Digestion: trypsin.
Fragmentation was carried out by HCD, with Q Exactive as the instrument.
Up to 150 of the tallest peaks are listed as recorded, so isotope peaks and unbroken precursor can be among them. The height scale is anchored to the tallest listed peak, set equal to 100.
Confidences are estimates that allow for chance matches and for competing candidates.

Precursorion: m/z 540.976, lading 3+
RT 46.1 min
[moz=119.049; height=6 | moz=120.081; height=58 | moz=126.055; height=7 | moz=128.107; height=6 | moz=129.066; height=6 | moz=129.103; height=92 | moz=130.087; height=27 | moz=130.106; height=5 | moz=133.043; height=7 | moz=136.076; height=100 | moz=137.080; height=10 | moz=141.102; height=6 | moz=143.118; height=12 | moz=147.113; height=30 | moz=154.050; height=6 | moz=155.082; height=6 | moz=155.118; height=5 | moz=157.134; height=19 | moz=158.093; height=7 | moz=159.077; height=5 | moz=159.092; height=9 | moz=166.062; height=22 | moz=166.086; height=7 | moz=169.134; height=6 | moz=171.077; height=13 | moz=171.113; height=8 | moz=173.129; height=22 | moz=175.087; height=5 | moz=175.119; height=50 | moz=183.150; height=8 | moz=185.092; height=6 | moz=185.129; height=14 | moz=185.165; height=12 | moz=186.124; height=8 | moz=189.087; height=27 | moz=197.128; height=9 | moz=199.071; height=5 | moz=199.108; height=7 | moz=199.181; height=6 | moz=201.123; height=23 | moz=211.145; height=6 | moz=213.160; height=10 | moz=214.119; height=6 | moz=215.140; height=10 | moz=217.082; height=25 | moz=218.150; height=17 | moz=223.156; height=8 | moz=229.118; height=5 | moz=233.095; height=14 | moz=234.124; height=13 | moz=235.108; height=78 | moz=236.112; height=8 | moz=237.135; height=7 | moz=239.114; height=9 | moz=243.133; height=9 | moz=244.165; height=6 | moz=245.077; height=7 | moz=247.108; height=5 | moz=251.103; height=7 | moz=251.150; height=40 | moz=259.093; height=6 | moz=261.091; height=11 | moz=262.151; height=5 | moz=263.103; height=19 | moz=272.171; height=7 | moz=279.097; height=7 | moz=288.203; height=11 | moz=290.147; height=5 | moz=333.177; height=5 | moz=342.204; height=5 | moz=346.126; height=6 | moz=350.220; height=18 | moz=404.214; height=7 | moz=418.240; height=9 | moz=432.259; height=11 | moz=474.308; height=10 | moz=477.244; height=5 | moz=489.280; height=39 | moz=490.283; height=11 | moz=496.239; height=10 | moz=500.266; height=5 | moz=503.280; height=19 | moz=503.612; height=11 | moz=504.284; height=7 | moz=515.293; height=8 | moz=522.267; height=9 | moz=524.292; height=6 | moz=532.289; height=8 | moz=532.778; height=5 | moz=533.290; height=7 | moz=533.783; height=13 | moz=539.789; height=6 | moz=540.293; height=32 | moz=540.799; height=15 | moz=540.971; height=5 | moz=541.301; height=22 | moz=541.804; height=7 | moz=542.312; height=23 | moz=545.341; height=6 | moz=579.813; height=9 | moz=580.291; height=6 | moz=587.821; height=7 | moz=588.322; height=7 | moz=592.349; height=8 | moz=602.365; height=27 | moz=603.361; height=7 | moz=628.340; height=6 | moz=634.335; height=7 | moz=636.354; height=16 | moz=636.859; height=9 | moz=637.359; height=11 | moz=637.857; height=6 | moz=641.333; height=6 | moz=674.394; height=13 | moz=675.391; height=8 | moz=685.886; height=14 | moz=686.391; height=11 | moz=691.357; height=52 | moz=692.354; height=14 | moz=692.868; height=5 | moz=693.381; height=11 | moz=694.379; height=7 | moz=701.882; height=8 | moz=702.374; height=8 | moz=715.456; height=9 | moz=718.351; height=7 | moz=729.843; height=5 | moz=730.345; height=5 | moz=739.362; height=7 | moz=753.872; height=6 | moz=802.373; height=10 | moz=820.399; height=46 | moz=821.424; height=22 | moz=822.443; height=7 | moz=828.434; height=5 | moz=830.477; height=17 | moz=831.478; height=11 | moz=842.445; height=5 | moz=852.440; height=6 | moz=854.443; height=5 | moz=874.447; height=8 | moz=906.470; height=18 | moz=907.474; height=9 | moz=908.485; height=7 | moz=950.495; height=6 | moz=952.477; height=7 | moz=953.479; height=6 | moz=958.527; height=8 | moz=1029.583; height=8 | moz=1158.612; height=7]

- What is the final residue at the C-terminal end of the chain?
  It is arginine (R).

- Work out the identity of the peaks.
  175.12 [y1 +R], 290.15 [y2 +D], 418.24 [y3 +K], 489.28 [y4 +A], 602.37 [y5 +I], 715.46 [y6 +L], 830.48 [y7 +D], 958.53 [y8 +Q], 1029.58 [y9 +A], 515.29 [y9(2+)], 1158.61 [y10 +E], 579.81 [y10(2+)], 636.35 [y11(2+) +L], 685.89 [y12(2+) +V], 503.28 [y13(3+) +H], 251.15 [b2 +IH], 350.22 [b3 +V], 592.35 [b5 +LE], 906.47 [b8 +AQD], 158.09 [y1-17], 223.16 [a2], 342.20 [int(VLE)], 490.28 [y4 M+1], 503.61 [y13(3+) M+1], 636.86 [y11(2+) M+1], 637.36 [y11(2+) M+2], 637.86 [y11(2+) M+3], 686.39 [y12(2+) M+1], 831.48 [y7 M+1], 907.47 [b8 M+1], 908.49 [b8 M+2]

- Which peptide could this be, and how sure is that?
  IHVLEAQDLIAKDR (0.99)